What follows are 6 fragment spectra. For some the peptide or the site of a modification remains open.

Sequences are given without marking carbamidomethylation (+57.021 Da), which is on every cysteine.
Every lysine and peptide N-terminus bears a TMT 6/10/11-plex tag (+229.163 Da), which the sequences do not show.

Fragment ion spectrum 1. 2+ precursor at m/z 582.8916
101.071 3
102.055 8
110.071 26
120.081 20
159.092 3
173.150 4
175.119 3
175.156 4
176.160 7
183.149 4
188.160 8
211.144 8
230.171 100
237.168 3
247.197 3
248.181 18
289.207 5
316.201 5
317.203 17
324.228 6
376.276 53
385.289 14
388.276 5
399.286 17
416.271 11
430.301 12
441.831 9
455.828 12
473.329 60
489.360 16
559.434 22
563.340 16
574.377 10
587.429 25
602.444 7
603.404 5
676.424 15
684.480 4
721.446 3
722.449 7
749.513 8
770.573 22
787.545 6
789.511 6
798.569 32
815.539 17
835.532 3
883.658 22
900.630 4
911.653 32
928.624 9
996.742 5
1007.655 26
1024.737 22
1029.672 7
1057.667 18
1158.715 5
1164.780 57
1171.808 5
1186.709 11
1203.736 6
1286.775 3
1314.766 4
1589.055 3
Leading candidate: unknown

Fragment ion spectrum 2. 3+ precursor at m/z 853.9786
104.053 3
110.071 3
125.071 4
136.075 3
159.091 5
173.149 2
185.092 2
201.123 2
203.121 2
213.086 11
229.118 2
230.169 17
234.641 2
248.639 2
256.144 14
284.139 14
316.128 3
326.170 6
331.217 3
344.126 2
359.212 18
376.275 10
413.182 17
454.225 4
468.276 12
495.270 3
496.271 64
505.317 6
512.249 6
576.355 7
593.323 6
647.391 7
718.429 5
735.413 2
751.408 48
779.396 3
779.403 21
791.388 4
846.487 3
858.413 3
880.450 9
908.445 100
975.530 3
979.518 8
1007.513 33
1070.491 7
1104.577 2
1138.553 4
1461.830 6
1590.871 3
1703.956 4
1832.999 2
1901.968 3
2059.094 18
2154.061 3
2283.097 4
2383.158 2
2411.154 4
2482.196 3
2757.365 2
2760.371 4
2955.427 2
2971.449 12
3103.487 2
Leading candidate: no reliable match

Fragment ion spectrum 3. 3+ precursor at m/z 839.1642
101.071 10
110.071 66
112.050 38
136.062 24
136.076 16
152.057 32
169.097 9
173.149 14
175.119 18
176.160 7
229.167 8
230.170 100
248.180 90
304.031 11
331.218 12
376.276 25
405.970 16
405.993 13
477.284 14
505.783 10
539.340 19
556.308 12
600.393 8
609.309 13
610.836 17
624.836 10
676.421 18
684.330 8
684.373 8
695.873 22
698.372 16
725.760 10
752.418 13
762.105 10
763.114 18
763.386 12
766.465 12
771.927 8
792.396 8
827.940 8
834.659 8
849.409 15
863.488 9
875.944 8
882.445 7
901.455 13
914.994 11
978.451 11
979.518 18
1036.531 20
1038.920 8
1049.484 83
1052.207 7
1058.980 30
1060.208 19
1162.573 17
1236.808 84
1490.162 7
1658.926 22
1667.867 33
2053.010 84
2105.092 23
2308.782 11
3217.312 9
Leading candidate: no reliable match

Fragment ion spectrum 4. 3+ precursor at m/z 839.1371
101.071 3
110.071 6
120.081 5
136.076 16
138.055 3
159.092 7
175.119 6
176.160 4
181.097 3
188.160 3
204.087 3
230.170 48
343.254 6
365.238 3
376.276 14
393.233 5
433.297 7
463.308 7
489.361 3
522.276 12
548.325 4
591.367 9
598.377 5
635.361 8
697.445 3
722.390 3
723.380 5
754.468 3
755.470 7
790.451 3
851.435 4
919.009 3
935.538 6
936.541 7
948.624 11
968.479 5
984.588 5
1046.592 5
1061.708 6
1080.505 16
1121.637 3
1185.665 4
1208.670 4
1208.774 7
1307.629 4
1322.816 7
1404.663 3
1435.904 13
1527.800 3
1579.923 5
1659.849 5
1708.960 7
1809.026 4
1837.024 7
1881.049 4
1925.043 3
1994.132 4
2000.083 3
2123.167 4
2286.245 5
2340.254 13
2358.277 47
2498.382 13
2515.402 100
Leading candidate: not identified

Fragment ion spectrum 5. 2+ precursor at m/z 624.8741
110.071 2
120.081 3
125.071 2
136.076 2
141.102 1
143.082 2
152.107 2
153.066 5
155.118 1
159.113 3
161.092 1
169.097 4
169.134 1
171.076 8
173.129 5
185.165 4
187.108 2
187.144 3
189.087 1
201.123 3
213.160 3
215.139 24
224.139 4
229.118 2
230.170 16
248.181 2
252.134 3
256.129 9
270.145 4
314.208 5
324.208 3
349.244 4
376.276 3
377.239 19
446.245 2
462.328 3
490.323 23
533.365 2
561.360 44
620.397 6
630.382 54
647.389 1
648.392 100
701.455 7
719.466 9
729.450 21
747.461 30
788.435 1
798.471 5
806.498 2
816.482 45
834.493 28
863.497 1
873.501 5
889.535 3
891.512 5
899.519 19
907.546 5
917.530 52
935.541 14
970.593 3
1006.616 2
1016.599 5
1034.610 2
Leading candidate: unidentified

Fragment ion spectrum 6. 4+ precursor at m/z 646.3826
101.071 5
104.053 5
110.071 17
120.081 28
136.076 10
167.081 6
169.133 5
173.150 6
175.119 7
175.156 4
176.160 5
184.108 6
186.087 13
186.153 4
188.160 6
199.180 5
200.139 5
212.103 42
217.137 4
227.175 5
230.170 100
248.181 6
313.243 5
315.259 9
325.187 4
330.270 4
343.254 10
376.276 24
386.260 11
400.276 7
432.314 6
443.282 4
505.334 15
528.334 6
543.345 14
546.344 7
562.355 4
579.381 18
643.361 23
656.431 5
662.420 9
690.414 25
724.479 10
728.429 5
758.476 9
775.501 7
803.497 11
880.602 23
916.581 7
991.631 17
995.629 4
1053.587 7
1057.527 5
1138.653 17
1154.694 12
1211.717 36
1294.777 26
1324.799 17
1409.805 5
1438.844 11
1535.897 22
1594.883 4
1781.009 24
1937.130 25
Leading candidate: no confident match

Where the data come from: Organism of origin: Homo sapiens. The sample was digested using trypsin. Acquired on Q Exactive HF-X. Processing: isotope clusters collapsed and converted to charge 1; other peaks left as measured.